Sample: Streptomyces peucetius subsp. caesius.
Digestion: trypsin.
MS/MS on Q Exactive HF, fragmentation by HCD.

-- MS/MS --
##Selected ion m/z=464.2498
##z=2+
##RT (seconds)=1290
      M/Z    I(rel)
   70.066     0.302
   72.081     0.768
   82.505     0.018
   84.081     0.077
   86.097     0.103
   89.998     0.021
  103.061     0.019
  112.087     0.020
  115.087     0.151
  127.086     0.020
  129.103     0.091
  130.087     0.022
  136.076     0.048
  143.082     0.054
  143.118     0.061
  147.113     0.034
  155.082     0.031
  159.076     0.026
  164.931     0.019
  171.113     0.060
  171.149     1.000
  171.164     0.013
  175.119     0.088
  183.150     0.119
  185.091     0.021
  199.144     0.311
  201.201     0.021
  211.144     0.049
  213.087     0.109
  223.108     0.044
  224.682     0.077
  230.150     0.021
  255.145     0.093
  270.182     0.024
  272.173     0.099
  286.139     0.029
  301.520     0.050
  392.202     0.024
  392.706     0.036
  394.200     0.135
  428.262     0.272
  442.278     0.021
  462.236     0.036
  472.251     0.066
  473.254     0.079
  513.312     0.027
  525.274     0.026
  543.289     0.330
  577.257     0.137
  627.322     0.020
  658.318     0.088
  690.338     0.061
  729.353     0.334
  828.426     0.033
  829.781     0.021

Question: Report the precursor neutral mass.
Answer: In daltons, 926.485, from (m/z − 1.00728) × 2.

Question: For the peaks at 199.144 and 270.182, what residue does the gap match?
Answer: The separation is 71.038, consistent with alanine (A) at residue mass 71.037.

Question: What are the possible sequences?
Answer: VVADN(+0.98)GVPR
Certainty: 99%
Runners-up: n/a

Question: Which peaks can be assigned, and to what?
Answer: {"imm. P": 70.066, "imm. V": 72.081, "imm. R-NH3": 112.087, "internal VA-CO": 143.118, "internal VA": 171.113, "a2": 171.149, "y1": 175.119, "b2": 199.144, "y2-NH3": 255.145, "b3": 270.182, "y2": 272.173, "internal VAD": 286.139, "y4": 428.262, "y5": 543.289, "y6": 658.318, "y7": 729.353, "y8": 828.426}

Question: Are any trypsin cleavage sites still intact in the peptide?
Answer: No, none.